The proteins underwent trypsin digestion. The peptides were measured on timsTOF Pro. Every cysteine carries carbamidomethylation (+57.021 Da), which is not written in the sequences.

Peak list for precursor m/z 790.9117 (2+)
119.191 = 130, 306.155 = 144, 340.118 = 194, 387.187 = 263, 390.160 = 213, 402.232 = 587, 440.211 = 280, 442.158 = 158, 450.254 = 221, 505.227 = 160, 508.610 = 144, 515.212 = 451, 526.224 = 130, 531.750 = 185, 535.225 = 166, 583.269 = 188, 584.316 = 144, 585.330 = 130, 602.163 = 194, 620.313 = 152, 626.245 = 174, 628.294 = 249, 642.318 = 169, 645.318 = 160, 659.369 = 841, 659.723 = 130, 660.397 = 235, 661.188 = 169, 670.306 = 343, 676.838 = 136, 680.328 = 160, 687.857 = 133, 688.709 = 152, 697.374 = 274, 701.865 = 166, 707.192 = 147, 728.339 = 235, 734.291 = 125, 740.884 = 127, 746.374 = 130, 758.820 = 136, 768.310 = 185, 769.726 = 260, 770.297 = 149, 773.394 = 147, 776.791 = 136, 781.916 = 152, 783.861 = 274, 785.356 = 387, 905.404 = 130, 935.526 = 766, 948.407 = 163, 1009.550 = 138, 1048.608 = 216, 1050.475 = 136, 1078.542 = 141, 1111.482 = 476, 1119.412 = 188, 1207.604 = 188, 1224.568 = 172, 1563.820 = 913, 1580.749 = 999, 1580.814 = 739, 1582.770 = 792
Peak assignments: 402.232 = y4; 515.212 = b6-H2O; 628.294 = b7-H2O; 659.369 = y7; 687.857 = y14-H2O 2+; 781.916 = parent-H2O 2+; 935.526 = y9; 1048.608 = y10; 1580.814 = parent
Candidate: TSGEGTIYISGLTPGK (confidence 90%)
Modified residues: none
Chemical formula: C69H113N17O25
Calculated mass: 1579.8094 Da
Intensity explained: 25%
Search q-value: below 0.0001
Precursor neutral mass: 1579.809 Da
Residues whose order the peaks leave open: T1-T6, Y8-I9, S10-L12, T13-K16